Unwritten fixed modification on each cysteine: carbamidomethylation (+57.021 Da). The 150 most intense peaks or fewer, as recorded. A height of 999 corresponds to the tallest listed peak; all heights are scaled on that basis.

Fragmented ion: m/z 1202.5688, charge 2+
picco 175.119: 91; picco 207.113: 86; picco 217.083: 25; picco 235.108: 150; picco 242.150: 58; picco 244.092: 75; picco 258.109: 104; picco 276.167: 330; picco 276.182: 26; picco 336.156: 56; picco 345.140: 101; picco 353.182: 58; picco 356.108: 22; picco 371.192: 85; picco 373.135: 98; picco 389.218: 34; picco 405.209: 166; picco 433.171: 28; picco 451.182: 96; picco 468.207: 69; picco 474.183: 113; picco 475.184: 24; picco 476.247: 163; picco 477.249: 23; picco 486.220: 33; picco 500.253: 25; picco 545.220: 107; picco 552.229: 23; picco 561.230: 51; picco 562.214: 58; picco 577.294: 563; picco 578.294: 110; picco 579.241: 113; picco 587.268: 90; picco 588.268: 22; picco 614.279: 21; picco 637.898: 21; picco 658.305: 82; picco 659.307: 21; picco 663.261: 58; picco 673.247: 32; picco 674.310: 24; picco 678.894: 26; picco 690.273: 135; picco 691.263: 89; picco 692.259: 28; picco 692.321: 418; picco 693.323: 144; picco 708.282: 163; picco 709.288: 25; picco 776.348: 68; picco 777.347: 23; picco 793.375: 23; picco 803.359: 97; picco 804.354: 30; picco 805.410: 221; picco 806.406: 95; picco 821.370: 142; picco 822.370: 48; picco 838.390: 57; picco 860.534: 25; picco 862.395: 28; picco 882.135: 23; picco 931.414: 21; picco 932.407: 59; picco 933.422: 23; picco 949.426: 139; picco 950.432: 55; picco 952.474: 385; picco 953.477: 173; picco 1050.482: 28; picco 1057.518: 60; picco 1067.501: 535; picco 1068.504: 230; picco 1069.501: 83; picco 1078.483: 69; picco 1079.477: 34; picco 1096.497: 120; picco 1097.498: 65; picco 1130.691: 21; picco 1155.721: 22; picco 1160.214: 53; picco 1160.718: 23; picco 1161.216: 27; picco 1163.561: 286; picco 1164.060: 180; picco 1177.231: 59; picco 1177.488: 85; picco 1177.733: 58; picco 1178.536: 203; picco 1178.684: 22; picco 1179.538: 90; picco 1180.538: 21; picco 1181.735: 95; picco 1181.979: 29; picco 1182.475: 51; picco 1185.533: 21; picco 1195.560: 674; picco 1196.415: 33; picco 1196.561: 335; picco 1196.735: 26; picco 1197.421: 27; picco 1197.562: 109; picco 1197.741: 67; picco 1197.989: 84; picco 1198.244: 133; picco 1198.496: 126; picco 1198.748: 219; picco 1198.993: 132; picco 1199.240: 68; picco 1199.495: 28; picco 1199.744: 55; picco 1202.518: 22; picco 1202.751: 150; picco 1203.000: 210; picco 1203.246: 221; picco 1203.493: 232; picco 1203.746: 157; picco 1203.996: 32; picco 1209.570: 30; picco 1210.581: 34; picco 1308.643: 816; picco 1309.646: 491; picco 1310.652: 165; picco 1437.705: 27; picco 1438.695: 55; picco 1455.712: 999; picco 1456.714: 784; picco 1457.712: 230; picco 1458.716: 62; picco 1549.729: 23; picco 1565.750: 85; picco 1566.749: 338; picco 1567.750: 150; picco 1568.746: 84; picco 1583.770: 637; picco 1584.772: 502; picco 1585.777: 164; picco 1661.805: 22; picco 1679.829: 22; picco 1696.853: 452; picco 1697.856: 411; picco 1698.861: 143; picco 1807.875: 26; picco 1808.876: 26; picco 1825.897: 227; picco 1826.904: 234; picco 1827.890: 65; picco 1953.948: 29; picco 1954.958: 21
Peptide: YATDQELQFLQDFLDTAETR (prob. 99%)
Modified residues: none | Elemental formula: C106H158N26O38 | Calculated monoisotopic mass: 2403.1230 Da | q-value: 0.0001 | Source protein: Slr0149 protein (slr0149, P74448) | Position in protein: 16-35 | Residues whose order the peaks leave open: Y1-A2
Peak annotations:
mz,ion
175.119,y1
207.113,a2
217.083,int. TD
235.108,b2
242.150,int. LQ
244.092,int. DQ
258.109,int. QE
276.167,y2
336.156,b3
345.140,int. TDQ
353.182,int. QEL-H2O
371.192,int. QEL
373.135,int. DQE
389.218,int. LQF
405.209,y3
433.171,b4-H2O
451.182,b4
474.183,int. TDQE
475.184,int. TDQE isotope
476.247,y4
477.249,y4 isotope
486.220,int. DQEL
561.230,b5-H2O
562.214,b5-NH3
577.294,y5
578.294,y5 isotope
579.241,b5
674.310,y6-H2O
690.273,b6-H2O
691.263,b6-NH3
692.321,y6
693.323,y6 isotope
708.282,b6
709.288,b6 isotope
793.375,a7
803.359,b7-H2O
805.410,y7
806.406,y7 isotope
821.370,b7
822.370,b7 isotope
931.414,b8-H2O
932.407,b8-NH3
949.426,b8
950.432,b8 isotope
952.474,y8
953.477,y8 isotope
1050.482,y9-NH3
1067.501,y9
1068.504,a9
1069.501,a9 isotope
1078.483,b9-H2O
1079.477,b9-H2O isotope
1096.497,b9
1097.498,b9 isotope
1178.536,y10-NH3
1179.538,y10-NH3 isotope
1180.538,y10-NH3 2nd isotope
1195.560,y10
1196.561,y10 isotope
1197.562,y10 2nd isotope
1209.570,b10
1210.581,b10 isotope
1308.643,y11
1309.646,y11 isotope
1310.652,y11 2nd isotope
1437.705,y12-H2O
1438.695,y12-NH3
1455.712,y12
1456.714,y12 isotope
1457.712,y12 2nd isotope
1458.716,y12 3rd isotope
1565.750,y13-H2O
1566.749,y13-NH3
1567.750,y13-NH3 isotope
1568.746,y13-NH3 2nd isotope
1583.770,y13
1584.772,y13 isotope
1585.777,y13 2nd isotope
1679.829,y14-NH3
1696.853,y14
1697.856,y14 isotope
1698.861,y14 2nd isotope
1807.875,y15-H2O
1808.876,y15-H2O isotope
1825.897,y15
1826.904,y15 isotope
1953.948,y16
1954.958,y16 isotope

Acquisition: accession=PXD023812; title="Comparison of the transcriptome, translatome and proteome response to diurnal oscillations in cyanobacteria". Source organism: Synechocystis sp. PCC 6803 substr. GT-I. The study asks why oscillating transcription under day-night cycles does not translate into oscillating protein levels in cyanobacteria. Synechocystis sp. PCC 6803 was grown in a turbidostat photobioreactor under an artificial sinusoidal day-night light regime and sampled at five diurnal time points in duplicate. The runs are the shotgun proteomics layer of a transcriptome, translatome and proteome comparison. Sample conditions: strain: PCC 6803 substrain GT-I; material: cells; medium: BG-11; setting: turbidostat photobioreactor, artificial day-night light regime, 7% CO2. Digestion enzyme: trypsin. Fragmentation was carried out by HCD, with Q Exactive HF as the instrument.